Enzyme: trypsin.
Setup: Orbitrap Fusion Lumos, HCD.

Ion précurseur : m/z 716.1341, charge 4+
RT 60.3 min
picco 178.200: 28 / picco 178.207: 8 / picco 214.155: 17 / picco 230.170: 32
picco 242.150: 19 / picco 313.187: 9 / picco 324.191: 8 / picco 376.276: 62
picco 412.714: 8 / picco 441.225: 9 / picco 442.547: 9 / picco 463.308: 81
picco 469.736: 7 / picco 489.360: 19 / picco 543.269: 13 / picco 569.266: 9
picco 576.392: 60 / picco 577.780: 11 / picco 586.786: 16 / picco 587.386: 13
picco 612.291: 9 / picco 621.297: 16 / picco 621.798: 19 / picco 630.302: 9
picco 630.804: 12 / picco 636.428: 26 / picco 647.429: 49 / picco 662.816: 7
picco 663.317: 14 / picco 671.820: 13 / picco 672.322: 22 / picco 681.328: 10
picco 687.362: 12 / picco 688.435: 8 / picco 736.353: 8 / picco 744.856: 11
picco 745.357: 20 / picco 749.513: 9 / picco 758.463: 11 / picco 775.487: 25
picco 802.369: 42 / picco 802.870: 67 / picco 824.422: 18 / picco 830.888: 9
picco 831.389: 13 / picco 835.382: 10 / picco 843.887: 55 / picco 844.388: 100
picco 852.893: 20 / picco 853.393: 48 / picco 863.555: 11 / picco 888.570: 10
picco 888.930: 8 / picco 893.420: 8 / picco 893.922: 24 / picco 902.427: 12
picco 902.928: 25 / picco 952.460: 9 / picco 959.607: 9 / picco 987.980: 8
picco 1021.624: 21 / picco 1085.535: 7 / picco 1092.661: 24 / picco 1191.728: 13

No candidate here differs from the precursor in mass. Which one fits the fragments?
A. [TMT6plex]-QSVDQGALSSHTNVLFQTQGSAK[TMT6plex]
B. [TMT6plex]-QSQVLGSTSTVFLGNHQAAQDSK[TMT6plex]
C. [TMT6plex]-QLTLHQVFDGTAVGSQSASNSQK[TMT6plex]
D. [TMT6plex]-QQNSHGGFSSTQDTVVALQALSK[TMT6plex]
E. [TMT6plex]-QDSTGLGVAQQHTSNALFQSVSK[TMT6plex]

D = [TMT6plex]-QQNSHGGFSSTQDTVVALQALSK[TMT6plex].

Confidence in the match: 0.99
Matched peaks:
| m/z | ion |
|---|---|
| 214.155 | internal LQ-CO |
| 230.170 | whole tag |
| 242.150 | internal LQ |
| 313.187 | internal ALQ |
| 376.276 | y1 |
| 412.714 | b5 2+ |
| 441.225 | b6 2+ |
| 463.308 | y2 |
| 469.736 | b7 2+ |
| 543.269 | b8 2+ |
| 576.392 | y3 |
| 577.780 | b9-H2O 2+ |
| 586.786 | b9 2+ |
| 621.297 | b10-H2O 2+ |
| 621.798 | b10-H2O 2+ M+1 |
| 630.302 | b10 2+ |
| 630.804 | b10 2+ M+1 |
| 647.429 | y4 |
| 671.820 | b11-H2O 2+ |
| 687.362 | b4 |
| 744.856 | b12 2+ |
| 745.357 | b12 2+ M+1 |
| 758.463 | y5-NH3 |
| 775.487 | y5 |
| 802.369 | b13 2+ |
| 802.870 | b13 2+ M+1 |
| 824.422 | b5 |
| 843.887 | b14-H2O 2+ |
| 844.388 | b14-H2O 2+ M+1 |
| 852.893 | b14 2+ |
| 888.570 | y6 |
| 893.420 | b15-H2O 2+ |
| 893.922 | b15-NH3 2+ |
| 902.427 | b15 2+ |
| 959.607 | y7 |
| 1085.535 | b8 |